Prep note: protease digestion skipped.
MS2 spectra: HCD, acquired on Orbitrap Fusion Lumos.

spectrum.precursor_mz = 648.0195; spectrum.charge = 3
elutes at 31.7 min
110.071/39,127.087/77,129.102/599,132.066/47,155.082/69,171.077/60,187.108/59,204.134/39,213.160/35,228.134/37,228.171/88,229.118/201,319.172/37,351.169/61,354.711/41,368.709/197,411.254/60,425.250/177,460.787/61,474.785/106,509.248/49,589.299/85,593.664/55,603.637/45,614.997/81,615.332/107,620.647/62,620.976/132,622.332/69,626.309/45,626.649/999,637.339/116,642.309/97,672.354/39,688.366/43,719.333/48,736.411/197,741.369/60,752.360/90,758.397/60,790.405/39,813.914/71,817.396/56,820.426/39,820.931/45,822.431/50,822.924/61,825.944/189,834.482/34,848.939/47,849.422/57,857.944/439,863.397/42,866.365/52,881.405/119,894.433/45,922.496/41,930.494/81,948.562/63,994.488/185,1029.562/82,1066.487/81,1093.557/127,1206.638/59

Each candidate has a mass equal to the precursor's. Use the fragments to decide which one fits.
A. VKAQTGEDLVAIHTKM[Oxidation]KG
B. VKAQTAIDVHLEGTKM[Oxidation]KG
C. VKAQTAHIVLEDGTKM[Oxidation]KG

Choice C, VKAQTAHIVLEDGTKM[Oxidation]KG. Matching b and y ions: 6 for A, 9 for B and 19 for C.

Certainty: high, 99%
Marked peaks: 110.07 (imm(H)); 187.11 (y2-NH3); 204.13 (y2); 228.17 (b2); 319.17 (y6 2+); 351.17 (y3); 368.71 (b7 2+); 425.25 (b8 2+); 474.79 (b9 2+); 615.00 (y17 3+); 615.33 (y17 3+ 13C); 637.34 (y6); 672.35 (y12 2+); 688.37 (y7-CH4SO); 736.41 (b7); 752.36 (y7); 758.40 (y14 2+); 813.91 (y15-NH3 2+); 822.43 (y15 2+); 825.94 (y16-CH4SO 2+); 848.94 (y16-H2O 2+); 849.42 (y16-NH3 2+); 857.94 (y16 2+); 863.40 (y8-H2O); 881.41 (y8); 930.49 (y9-CH4SO); 948.56 (b9); 994.49 (y9); 1029.56 (y10-CH4SO); 1093.56 (y10); 1206.64 (y11)